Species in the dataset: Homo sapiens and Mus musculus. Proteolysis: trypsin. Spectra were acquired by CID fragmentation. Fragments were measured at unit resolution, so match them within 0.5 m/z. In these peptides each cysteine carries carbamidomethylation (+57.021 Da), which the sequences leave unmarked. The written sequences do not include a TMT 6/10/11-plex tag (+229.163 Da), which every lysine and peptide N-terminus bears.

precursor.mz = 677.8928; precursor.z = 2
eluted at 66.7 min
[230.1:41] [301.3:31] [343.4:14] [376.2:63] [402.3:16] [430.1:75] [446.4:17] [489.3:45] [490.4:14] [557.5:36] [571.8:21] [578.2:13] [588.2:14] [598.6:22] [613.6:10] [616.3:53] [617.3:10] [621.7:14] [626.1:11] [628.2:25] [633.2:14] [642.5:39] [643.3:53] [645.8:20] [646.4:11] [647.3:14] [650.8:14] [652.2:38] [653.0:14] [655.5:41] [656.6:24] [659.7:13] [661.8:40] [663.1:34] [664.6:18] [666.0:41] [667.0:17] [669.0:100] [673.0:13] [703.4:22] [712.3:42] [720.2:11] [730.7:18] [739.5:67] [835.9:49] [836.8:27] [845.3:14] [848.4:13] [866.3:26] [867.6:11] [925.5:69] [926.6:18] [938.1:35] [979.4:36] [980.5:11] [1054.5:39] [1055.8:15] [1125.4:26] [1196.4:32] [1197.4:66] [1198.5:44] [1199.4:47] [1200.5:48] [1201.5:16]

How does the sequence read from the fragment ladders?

The precursor m/z of 677.8928 at charge 2+ translates to a neutral mass of 1353.771 Da.

y ladder, starting at 19.018 for water plus a proton, read from the C-terminus:
y1 376.2: +357.2 = K(+229.16)
y2 489.3: +113.1 = L/I
y3 652.2: +162.9 = Y
y4 739.5: +87.3 = S
y5 925.5: +186.0 = W
y6 1054.5: +129.0 = E
Spacing between the final y ion and MH+: 300.3 = A with the terminal +229.16

b series, read from the N-terminus, beginning at a proton (1.007):
b1 301.3: +300.3 = A with the terminal +229.16
b2 430.1: +128.8 = E
b3 616.3: +186.2 = W
b4 703.4: +87.1 = S
b5 866.3: +162.9 = Y
b6 979.4: +113.1 = L/I
From: last b ion; to: whole peptide (MH+ - H2O); difference: 357.4 = K(+229.16)

Result: AEWSYLK, 1353.770 Da (calculated). Note that the steps do not separate L from I.

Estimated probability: 0.99
Annotated peaks: 376.2 y1; 489.3 y2; 652.2 y3; 739.5 y4; 925.5 y5; 1054.5 y6; 301.3 b1; 430.1 b2; 616.3 b3; 703.4 b4; 866.3 b5; 979.4 b6; 848.4 b5-H2O; 588.2 a3; 669.0 precursor-H2O++; 490.4 y2 isotope; 617.3 b3 isotope; 926.6 y5 isotope; 980.5 b6 isotope